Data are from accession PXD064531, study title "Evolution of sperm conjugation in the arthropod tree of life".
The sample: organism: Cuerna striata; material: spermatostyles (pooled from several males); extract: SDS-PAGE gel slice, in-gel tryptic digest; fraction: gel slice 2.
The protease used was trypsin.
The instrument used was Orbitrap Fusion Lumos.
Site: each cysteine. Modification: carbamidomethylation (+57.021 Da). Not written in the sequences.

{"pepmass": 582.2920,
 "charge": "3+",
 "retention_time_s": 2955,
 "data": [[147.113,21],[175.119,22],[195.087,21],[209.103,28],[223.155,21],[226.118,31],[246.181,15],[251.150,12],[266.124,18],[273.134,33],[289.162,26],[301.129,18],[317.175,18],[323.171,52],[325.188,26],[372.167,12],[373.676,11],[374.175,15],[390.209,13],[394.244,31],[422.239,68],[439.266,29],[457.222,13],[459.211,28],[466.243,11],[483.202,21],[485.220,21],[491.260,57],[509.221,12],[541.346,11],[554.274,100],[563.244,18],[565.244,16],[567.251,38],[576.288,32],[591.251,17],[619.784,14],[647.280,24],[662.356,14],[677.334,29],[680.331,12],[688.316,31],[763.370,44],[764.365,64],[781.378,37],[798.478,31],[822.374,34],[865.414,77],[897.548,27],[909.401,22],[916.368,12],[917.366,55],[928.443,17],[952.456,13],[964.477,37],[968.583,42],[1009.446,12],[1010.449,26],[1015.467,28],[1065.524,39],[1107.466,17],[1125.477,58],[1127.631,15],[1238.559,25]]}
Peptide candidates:
#1 KEGDHLTVTSTWSQR | 0.99
Formula: C74H117N23O26; Theoretical neutral mass: 1743.8540 Da; Error: +0.1 ppm; Bond coverage: 9 of 14; Source protein: acylaminoacyl-peptidase (g.32372, A0A1B6FVD6); Measured neutral mass: 1743.854 Da
Matched peaks: 175.119 (y1+) | 390.209 (y3+) | 576.288 (y4+) | 677.334 (y5+) | 764.365 (y6+) | 865.414 (y7+) | 964.477 (y8+) | 1065.524 (y9+) | 567.251 (b5+) | 680.331 (b6+) | 781.378 (b7+) | 373.676 (y6-H2O++) | 374.175 (y6-NH3++) | 763.370 (b7-H2O+)